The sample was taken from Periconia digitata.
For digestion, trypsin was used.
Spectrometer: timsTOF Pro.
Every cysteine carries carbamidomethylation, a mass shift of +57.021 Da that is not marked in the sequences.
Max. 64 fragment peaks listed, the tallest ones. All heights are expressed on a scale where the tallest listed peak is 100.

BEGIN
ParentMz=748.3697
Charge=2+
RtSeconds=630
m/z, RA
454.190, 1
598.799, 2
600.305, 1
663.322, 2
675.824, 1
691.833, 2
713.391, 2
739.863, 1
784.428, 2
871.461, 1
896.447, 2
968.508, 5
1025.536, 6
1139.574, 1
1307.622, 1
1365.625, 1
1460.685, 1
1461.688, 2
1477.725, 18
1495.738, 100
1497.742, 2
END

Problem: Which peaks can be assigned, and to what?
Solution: 600.305 -> y5, 713.391 -> y6 +I, 784.428 -> y7 +A, 871.461 -> y8 +S, 968.508 -> y9 +P, 1025.536 -> y10 +G, 1139.574 -> y11 +N, 598.799 -> y12++ +G, 663.322 -> y13++ +E, 691.833 -> y14++ +G, 896.447 -> b10, 1307.622 -> y13-H2O, 1365.625 -> y14-NH3, 454.190 -> b5-NH3, 739.863 -> parent-NH3++, 1495.738 -> parent

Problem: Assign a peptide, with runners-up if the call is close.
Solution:
1. LGEGNGPSAINTTHK (prob. 99%)

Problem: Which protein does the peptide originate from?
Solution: Eukaryotic translation initiation factor 6 (TIF6, A0A9W4U717), residues 245 to 259.